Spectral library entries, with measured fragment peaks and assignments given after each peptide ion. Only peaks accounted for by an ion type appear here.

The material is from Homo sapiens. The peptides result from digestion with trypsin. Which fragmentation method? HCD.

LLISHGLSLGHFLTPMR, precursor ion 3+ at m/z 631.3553
173.128   117 <internal IS-CO>
175.119   346 <y1>
195.087   225 <internal HG>
199.180   999 <a2>
201.123   127 <internal IS>
225.098   321 <internal SH>
227.175   702 <b2>
282.118   171 <internal SHG>
386.184   168 <y3-NH3>
395.202   268 <internal ISHG>
403.211   392 <y3>
451.239   149 <y7^2>
504.260   504 <y4>
518.272   141 <y14^3>
617.342   745 <y5>
664.863   325 <y12^2>
733.386   341 <y13^2>
764.412   997 <y6>
776.903   272 <y14^2>
777.407   293 <y14^2 isotope>
833.448   164 <y15^2>
901.466   185 <y7>
958.495   456 <y8>
991.594   277 <b10>
1071.582   170 <y9>
1158.614   382 <y10>
1328.705   308 <y12>
Match probability: 99%

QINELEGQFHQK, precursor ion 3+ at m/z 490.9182
101.071   248 <a1>
102.055   522 <imm. E>
110.072   442 <imm. H>
120.081   497 <imm. F>
129.103   561 <y1-H2O>
130.086   389 <y1-NH3>
147.113   628 <y1>
214.155   540 <a2>
225.123   209 <b2-NH3>
258.145   261 <y2-NH3>
275.172   188 <y2>
339.166   337 <b3-NH3>
357.178   180 <internal INE>
372.693   435 <y6^2>
412.230   356 <y3>
428.208   369 <y7-H2O^2>
437.214   223 <y7^2>
467.226   660 <b4-H2O>
484.914   829 <precursor-H2O^3>
493.757   477 <y8^2>
549.273   280 <y9-H2O^2>
559.300   471 <y4>
580.308   338 <b5-H2O>
615.300   384 <y10^2>
709.351   183 <b6-H2O>
744.380   999 <y6>
855.407   214 <y7-H2O>
873.422   605 <y7>
986.501   276 <y8>
Match probability: 99%

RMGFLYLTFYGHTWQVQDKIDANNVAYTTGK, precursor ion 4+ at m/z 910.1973
110.071   402 <imm. H>
120.080   345 <imm. F>
129.102   744 <y1-H2O>
130.086   157 <y1-NH3>
136.075   820 <imm. Y>
147.112   198 <y1>
159.091   156 <imm. W>
186.122   159 <y2-H2O>
204.133   432 <y2>
305.180   557 <y3>
406.227   658 <y4>
482.755   213 <b8-H2O^2>
569.290   563 <y5>
605.319   539 <b5>
640.326   999 <y6>
739.393   293 <y7>
743.865   236 <b12^2>
768.381   767 <b6>
785.385   225 <b13-H2O^2>
785.877   180 <b13-NH3^2>
794.388   402 <b13^2>
794.889   490 <b13^2 isotope>
867.423   151 <b21^3>
878.423   175 <b14-H2O^2>
881.467   539 <b7>
887.429   157 <b14^2>
942.453   177 <b15-H2O^2>
942.951   339 <b15-NH3^2>
951.455   483 <b15^2>
964.500   358 <b8-H2O>
967.478   447 <y9>
982.514   473 <b8>
1000.996   302 <b16^2>
1001.492   604 <b16^2 isotope>
1038.515   499 <y10>
1065.012   158 <b17^2>
1101.583   211 <a9>
1113.526   167 <b18-H2O^2>
1122.531   309 <b18^2>
1123.035   559 <b18^2 isotope>
1129.584   481 <b9>
1153.542   958 <y11>
1266.626   406 <y12>
1292.636   334 <b10>
1349.669   651 <b11>
Match probability: 99%